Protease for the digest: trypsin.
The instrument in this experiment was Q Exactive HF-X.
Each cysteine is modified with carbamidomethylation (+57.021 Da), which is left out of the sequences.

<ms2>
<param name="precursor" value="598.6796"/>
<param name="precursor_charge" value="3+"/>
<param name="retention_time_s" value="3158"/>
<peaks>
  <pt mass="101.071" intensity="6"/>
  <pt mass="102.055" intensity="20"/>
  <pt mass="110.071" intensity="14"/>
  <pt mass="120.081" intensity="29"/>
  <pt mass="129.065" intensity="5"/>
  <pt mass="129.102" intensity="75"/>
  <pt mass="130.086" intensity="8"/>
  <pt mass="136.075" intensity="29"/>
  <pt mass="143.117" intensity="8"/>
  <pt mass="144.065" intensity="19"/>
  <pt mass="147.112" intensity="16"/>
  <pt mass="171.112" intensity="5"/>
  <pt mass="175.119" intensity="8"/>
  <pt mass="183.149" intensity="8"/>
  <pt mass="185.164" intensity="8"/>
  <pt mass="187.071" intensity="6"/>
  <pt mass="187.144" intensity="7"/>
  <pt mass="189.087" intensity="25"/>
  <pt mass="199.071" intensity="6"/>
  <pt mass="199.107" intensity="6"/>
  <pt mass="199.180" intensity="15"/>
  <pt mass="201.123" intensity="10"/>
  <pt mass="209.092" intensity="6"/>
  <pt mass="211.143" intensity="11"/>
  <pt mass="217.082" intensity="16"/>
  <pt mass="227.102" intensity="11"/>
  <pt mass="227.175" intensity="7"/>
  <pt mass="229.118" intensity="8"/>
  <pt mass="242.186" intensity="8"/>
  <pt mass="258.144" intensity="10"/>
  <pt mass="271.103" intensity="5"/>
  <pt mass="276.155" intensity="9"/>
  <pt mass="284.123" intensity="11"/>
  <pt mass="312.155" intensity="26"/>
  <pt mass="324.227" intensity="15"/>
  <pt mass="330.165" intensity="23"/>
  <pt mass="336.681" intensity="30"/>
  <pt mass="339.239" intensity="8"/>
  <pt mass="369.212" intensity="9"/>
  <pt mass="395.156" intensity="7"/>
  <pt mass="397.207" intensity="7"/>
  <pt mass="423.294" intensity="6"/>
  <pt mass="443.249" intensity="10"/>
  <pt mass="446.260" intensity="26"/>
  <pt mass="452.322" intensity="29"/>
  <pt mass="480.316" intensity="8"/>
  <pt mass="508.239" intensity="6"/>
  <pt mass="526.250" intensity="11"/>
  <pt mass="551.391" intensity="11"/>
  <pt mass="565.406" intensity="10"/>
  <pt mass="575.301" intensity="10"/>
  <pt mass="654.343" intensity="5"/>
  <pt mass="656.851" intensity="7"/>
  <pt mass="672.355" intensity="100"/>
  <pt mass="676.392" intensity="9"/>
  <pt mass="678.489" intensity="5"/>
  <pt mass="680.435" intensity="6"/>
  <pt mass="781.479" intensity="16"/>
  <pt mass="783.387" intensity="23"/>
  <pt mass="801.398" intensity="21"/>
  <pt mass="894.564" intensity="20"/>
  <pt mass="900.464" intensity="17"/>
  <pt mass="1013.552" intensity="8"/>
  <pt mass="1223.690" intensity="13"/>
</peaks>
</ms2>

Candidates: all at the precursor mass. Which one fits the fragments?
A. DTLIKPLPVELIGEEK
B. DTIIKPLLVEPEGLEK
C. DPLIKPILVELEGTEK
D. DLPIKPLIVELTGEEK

Chosen: B (DTIIKPLLVEPEGLEK). Compare the matched b and y ions: 10 for A, 16 for B, 2 for C and 3 for D.

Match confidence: 99%
Fragment annotation:
mz,ion
147.112,y1
276.155,y2
446.260,y4
575.301,y5
672.355,y6
336.681,y6++
801.398,y7
900.464,y8
1013.552,y9
1223.690,y11
676.392,y12++
217.082,b2
330.165,b3
443.249,b4
781.479,b7
894.564,b8
129.102,y1-H2O
130.086,y1-NH3
258.144,y2-H2O
654.343,y6-H2O
783.387,y7-H2O
199.071,b2-H2O
312.155,b3-H2O
189.087,a2
143.117,internal GL-CO
171.112,internal GL
183.149,internal PL-CO
187.071,internal EG
199.107,internal EP-CO
199.180,internal II-CO
201.123,internal VE-CO
209.092,internal EP-H2O
211.143,internal PL
227.102,internal EP
227.175,internal II
229.118,internal VE
242.186,internal IK
284.123,internal PEG
324.227,internal PLL
339.239,internal IKP
397.207,internal PEGL
423.294,internal PLLV
452.322,internal IIKP
526.250,internal PEGLE
102.055,immonium E